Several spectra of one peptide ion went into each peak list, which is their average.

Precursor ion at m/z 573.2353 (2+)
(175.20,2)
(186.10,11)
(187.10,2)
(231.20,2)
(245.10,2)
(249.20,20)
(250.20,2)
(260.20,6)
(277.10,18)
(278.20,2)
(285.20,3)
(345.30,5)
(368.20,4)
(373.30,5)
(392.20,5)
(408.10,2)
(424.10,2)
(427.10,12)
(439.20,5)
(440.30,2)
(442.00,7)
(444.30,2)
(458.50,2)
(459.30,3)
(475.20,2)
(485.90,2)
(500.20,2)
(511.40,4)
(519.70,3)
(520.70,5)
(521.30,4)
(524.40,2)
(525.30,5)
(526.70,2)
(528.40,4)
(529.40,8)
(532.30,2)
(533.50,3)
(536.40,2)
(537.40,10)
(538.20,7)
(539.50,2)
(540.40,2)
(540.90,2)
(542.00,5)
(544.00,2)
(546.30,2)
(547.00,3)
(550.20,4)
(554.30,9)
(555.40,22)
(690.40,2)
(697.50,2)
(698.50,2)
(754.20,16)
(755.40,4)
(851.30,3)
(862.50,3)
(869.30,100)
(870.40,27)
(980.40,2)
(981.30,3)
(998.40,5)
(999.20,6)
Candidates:
* FEDGEEYEK (confidence 0.99)
Monoisotopic mass: 1144.4560 Da; Bond coverage: 5 of 8; Protein match: Tripeptidyl-peptidase 2 homolog (tpp2, Q9UT05); Protein's organism: Schizosaccharomyces pombe; Order not fixed by the main ion series: G4-E6, Y7-E8
Peak labels:
a2	249.20
b2	277.10
b3	392.20
y3	439.20
y6	754.20
y7-H2O	851.30
y7	869.30
y8-H2O	980.40
y8	998.40
b8	999.20

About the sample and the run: The specimen is from Schizosaccharomyces pombe. Acquired with CID fragmentation. Expect fragment mass errors of up to 0.5 m/z.